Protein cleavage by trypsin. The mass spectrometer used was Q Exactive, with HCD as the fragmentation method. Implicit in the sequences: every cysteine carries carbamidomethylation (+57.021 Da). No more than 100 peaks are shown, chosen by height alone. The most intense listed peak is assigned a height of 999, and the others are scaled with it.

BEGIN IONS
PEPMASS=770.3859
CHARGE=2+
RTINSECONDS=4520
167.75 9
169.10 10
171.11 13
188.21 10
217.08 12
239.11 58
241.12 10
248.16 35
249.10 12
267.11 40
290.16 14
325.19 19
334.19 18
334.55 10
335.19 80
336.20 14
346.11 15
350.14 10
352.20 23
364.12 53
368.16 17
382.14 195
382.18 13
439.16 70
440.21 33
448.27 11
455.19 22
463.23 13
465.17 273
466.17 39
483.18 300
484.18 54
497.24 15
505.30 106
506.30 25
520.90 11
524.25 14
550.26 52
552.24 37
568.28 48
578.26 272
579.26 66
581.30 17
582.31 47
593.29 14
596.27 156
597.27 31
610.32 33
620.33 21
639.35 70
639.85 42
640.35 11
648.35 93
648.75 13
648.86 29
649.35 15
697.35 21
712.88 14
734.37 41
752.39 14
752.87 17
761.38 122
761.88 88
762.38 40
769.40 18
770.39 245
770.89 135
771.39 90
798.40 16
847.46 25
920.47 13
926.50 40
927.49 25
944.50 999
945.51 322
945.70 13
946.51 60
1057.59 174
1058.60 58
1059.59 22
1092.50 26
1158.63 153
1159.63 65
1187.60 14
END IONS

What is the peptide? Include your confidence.
DEHTIPLNDGISTK
P(correct): 0.99

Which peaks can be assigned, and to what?
internal-GI: 171.11
a2: 217.08
internal-HT: 239.11
y2: 248.16
internal-EH-H2O: 249.10
internal-EH: 267.11
internal-PLN: 325.19
internal-HTI-H2O: 334.19
y3: 335.19
y3 isotope: 336.20
internal-EHT-H2O: 350.14
internal-HTI: 352.20
b3-H2O: 364.12
internal-EHT: 368.16
b3: 382.14
internal-PLND: 440.21
y4: 448.27
a4: 455.19
b4-H2O: 465.17
b4-H2O isotope: 466.17
b4: 483.18
b4 isotope: 484.18
internal-PLNDG: 497.24
y5: 505.30
y5 isotope: 506.30
a5: 568.28
b5-H2O: 578.26
b5-H2O isotope: 579.26
b5: 596.27
b5 isotope: 597.27
internal-PLNDGI: 610.32
y6: 620.33
y12-H2O^2+: 639.35
y12-H2O^2+ isotope: 639.85
y12-H2O^2+ 2nd isotope: 640.35
y12^2+: 648.35
y12^2+ isotope: 648.86
y13^2+: 712.88
y7: 734.37
precursor-H2O^2+: 761.38
precursor-H2O^2+ isotope: 761.88
precursor-H2O^2+ 2nd isotope: 762.38
precursor^2+: 770.39
precursor^2+ isotope: 770.89
precursor^2+ 2nd isotope: 771.39
y8: 847.46
y9-H2O: 926.50
y9-NH3: 927.49
y9: 944.50
y9 isotope: 945.51
y9 2nd isotope: 946.51
y10: 1057.59
y10 isotope: 1058.60
y10 2nd isotope: 1059.59
b10: 1092.50
y11: 1158.63
y11 isotope: 1159.63

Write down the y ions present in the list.
y2, y3, y4, y5, y6, y7, y8, y9, y10, y11, y12 and y13.

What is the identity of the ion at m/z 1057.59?
That's y10 at m/z 1057.59, in other words the last 10 residues (IPLNDGISTK), charge 1+.